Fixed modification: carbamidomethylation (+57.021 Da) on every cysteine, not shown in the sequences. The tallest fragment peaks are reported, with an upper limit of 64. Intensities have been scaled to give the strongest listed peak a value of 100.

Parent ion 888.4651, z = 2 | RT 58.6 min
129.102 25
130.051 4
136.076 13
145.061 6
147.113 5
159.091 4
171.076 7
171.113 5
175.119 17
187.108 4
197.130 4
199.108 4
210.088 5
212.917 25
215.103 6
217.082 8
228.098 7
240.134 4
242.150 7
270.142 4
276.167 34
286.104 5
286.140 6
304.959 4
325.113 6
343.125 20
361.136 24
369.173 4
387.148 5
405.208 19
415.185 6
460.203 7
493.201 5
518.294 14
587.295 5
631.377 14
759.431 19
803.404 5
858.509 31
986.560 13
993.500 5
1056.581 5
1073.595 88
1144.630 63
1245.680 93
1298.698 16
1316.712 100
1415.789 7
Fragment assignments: 145.061 = b2, 171.113 = int VA, 175.119 = y1, 187.108 = int DV-CO, 215.103 = int DV, 217.082 = int TD, 228.098 = b3-H2O, 242.150 = int QL, 276.167 = y2, 286.140 = int DVA, 343.125 = b4-H2O, 361.136 = b4, 405.208 = y3, 460.203 = b5, 518.294 = y4, 631.377 = y5, 759.431 = y6, 858.509 = y7, 986.560 = y8, 1056.581 = y9-NH3, 1073.595 = y9, 1144.630 = y10, 1245.680 = y11, 1298.698 = y12-H2O, 1316.712 = y12, 1415.789 = y13
Top hit: GSTDVATASQVQLLETR
Reliability: almost certain
Molecular formula: C73H126N22O29
Calculated monoisotopic mass: 1774.9061 Da
Error: +5.4 ppm
Explained intensity: 81%
Source protein: Mitochondrial-processing peptidase subunit beta (DPMN_120797, A0A9D4JT09)
Precursor neutral mass: 1774.916 Da
Peptide ends: one end was not made by the enzyme
Residues whose order the peaks leave open: G1-S2, T3-D4

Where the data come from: In terms of species, the sample is from Dreissena polymorpha. Peptides were generated by digestion with trypsin. Instrument: Q Exactive HF.